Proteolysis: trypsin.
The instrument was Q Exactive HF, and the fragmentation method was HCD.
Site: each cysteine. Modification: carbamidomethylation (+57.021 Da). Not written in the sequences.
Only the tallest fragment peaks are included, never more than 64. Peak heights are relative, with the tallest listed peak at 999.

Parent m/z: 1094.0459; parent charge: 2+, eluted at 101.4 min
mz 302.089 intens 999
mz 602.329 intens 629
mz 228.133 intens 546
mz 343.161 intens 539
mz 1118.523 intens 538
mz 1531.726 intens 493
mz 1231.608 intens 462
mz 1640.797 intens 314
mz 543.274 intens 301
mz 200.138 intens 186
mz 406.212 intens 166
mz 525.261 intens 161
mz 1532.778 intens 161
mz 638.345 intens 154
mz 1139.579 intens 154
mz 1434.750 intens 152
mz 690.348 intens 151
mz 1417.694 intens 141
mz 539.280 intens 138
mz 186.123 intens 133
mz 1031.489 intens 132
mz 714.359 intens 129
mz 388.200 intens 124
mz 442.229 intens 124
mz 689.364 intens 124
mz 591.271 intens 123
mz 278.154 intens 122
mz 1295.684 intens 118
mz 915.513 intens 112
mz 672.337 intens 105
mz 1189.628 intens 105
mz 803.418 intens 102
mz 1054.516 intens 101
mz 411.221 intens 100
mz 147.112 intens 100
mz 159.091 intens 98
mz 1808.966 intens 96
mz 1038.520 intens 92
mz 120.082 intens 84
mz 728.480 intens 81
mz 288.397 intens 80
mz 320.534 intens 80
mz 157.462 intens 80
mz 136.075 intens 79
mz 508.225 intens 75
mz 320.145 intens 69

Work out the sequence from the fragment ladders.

A neutral mass of 2186.077 Da follows from the precursor at m/z 1094.0459 with charge 2+.

y ions: C-terminus first, starting mass water plus a proton (19.018):
y1 147.112: +128.094 = K
y2 278.154: +131.042 = M
y3 406.212: +128.058 = Q
y5 602.329: +196.117 = a gap that fits P + V (order open)
y6 689.364: +87.035 = S
y7 803.418: +114.054 = N
y9 1031.489: +228.071 = tentatively N + N
y10 1118.523: +87.034 = S
y11 1231.608: +113.085 = L/I
y12 1417.694: +186.086 = W
y13 1531.726: +114.032 = N
Intact peptide (MH+) less the final y ion: 655.36 = a gap (residues unknown)

The b-ion series, read from the N-terminus, with a start of 1.007 (one proton):
b2 228.133: +227.126 = a gap that fits A + R, or L/I + N, or Q + V (order open)
b3 343.161: +115.028 = D
b4 442.229: +99.068 = V
b5 543.274: +101.045 = T

Joining the ladders at b 543.274 and y 1531.726: 113.09 = L/I

These steps get as far as (227.126 Da)DVTLNWLS(228.071 Da)NS(196.117 Da)QMK, leaving the gaps open. L = Leu or Ile.

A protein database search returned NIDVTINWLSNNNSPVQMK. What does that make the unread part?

227.126: NI, 227.127 by calculation
228.071: NN, 228.086 by calculation
196.117: PV, 196.121 by calculation
Its calculated mass is 2186.079 Da, and the precursor gives 2186.077.

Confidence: 99%
Peak annotations:
147.112  y1 +K
278.154  y2 +M
406.212  y3 +Q
602.329  y5 +PV
689.364  y6 +S
803.418  y7 +N
1031.489  y9 +NN
1118.523  y10 +S
1231.608  y11 +L
1417.694  y12 +W
1531.726  y13 +N
228.133  b2 +NI
343.161  b3 +D
442.229  b4 +V
543.274  b5 +T
388.200  y3-H2O
672.337  y6-NH3
525.261  b5-H2O
638.345  b6-H2O
1139.579  b10-NH3
200.138  a2
159.091  imm(W)